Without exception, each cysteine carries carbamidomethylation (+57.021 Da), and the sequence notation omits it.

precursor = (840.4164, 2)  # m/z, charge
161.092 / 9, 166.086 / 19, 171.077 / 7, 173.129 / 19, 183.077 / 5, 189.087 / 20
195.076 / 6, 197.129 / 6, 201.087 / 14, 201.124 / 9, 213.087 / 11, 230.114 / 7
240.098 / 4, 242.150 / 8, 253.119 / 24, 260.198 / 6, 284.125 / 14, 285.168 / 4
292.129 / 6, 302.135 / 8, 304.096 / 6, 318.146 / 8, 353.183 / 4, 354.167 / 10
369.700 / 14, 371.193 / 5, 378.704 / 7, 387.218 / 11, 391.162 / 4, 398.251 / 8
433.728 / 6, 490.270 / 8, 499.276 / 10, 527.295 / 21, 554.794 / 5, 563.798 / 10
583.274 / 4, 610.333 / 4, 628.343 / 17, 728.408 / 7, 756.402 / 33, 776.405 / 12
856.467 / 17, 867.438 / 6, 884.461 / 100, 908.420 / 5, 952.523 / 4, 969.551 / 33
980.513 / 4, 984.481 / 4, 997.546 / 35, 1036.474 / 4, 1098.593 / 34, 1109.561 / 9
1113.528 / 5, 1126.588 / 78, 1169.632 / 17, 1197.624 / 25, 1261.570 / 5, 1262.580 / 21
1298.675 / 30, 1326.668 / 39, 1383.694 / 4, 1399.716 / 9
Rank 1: RQIETQQLEAETSF (secure, 99%)
Modified residues: none
Mass error: +1.2 ppm
Intensity explained: 79%
Backbone bonds with an ion: 12 of 13
Source protein: Synaptonemal complex protein 3 (syp-3, O62238)
Residues: 42-55
Protein's organism: Caenorhabditis elegans
Observed mass: 1678.818 Da
Peak annotations: 884.46 -> b7 | 1126.59 -> b9 | 1326.67 -> b11 | 997.55 -> b8 | 1098.59 -> a9 | 969.55 -> a8 | 756.40 -> b6 | 1298.68 -> a11 | 1197.62 -> b10 | 253.12 -> y2 | 527.30 -> b4 | 189.09 -> internal-TS | 166.09 -> y1 | 1169.63 -> a10 | 628.34 -> b5 | 856.47 -> a7 | 284.13 -> internal-AET-H2O | 201.09 -> internal-EA | 499.28 -> b8²⁺ | 354.17 -> y3 | 563.80 -> b9²⁺ | 1109.56 -> b9-NH3 | 161.09 -> internal-TS-CO | 398.25 -> b3 | 242.15 -> internal-QI | 490.27 -> b8-H2O²⁺ | 302.14 -> internal-AET | 230.11 -> internal-TQ | 728.41 -> a6 | 171.08 -> internal-TS-H2O | 867.44 -> b7-NH3 | 433.73 -> b7-H2O²⁺ | 371.19 -> internal-QIE | 554.79 -> b9-H2O²⁺ | 183.08 -> internal-EA-H2O | 353.18 -> internal-QIE-H2O | 285.17 -> b2 | 980.51 -> b8-NH3 | 610.33 -> b5-H2O

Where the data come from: The sample derives from Caenorhabditis elegans. Conditions of this sample: strain: syp-4::ha(ie29); gfp::cosa-1(meIs8); genotype: HA-tagged SYP-4, GFP-tagged COSA-1; material: meiotic nuclei from germline; time: young adult (48 hours after L1); medium: peptone-enriched nematode growth medium with E. coli OP50; treatment: bait: anti-HA antibody (SYP-4::HA); extract: anti-HA immunoprecipitation, in-gel digestion. Proteins were subjected to digestion with chymotrypsin.